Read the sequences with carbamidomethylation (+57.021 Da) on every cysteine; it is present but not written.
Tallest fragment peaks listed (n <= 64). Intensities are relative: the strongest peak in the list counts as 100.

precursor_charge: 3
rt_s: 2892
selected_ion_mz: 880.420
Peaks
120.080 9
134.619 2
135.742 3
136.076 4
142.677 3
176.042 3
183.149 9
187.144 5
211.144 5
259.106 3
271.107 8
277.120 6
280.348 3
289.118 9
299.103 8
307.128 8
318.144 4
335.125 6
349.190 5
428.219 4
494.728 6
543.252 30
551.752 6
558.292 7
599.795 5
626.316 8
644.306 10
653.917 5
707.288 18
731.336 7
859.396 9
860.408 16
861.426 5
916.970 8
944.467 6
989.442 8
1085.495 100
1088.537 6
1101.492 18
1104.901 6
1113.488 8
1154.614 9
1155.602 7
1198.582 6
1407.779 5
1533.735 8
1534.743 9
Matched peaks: imm(F) = 120.08; imm(Y) = 136.08; int LP-28 = 183.15; int LP = 211.14; y9^2 = 494.73; y10^2 = 543.25; y11^2 = 599.80; y6 = 644.31; y7 = 731.34; y8 = 859.40; y16^2 = 860.41; y17^2 = 916.97; b8-18 = 989.44; y10 = 1085.50; y20^2 = 1088.54; b19-18^2 = 1101.49; y11 = 1198.58; y14 = 1533.74; y14 iso1 = 1534.74
Sequence: (carb)-EYQNTQLSVSTFLPEQSSHGTSR
Confidence: 90%
Mods: carbamylation on the N-terminus
Elemental formula: C111H171N33O42
Bond coverage: 10 of 22
Protein match: Glutamate receptor ionotropic, delta-1 (GRID1, Q9ULK0)
Position in protein: 919-941
Neutral mass: 2638.238 Da
Residues the ladder does not order: E1-Q3, N4-Q6, S8-V9, S10-F12, S18-R23

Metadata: The material is from Homo sapiens. The protein sample was treated with trypsin for digestion. Ions fragmented via HCD.